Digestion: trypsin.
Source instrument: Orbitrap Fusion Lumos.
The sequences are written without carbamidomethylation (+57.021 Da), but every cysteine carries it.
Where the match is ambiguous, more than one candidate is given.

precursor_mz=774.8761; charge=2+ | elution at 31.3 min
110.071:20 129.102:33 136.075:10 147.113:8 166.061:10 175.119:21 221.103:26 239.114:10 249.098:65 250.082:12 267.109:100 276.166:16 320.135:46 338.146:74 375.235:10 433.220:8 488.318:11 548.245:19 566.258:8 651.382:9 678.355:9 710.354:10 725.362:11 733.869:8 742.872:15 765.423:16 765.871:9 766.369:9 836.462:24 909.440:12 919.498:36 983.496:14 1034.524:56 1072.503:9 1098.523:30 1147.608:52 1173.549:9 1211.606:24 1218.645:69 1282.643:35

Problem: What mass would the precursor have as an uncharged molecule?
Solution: Taking the proton mass 1.00728 off the m/z and then multiplying by 2 gives 1547.738 Da.

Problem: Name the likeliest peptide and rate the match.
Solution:
1) EHALDM[Oxidation]ANYLVTR: near certain

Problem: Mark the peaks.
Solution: imm H at 110.071 | imm Y at 136.075 | y1 at 175.119 | a2 at 239.114 | b2-H2O at 249.098 | b2 at 267.109 | y2 at 276.166 | b3-H2O at 320.135 | b3 at 338.146 | y3 at 375.235 | b4-H2O at 433.220 | y4 at 488.318 | b5-H2O at 548.245 | b5 at 566.258 | y5 at 651.382 | y12-CH4SO++ at 678.355 | y12++ at 710.354 | parent-CH4SO++ at 742.872 | y6 at 765.423 | parent-H2O++ at 765.871 | parent-NH3++ at 766.369 | y7 at 836.462 | y8-CH4SO at 919.498 | y8 at 983.496 | y9-CH4SO at 1034.524 | y9 at 1098.523 | y10-CH4SO at 1147.608 | y10 at 1211.606 | y11-CH4SO at 1218.645 | y11 at 1282.643

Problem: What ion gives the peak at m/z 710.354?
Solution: The peak at m/z 710.354 belongs to y12++, i.e. the last 12 residues (HALDMANYLVTR), charge 2+.

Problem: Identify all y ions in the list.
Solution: y1, y2, y3, y4, y5, y6, y7, y8, y9, y10, y11 and y12.

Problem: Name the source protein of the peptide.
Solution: Ferritin (CTI18_11170, A0A246ESF1), residues 53 to 65 (not unique: other genes encoding it, 5).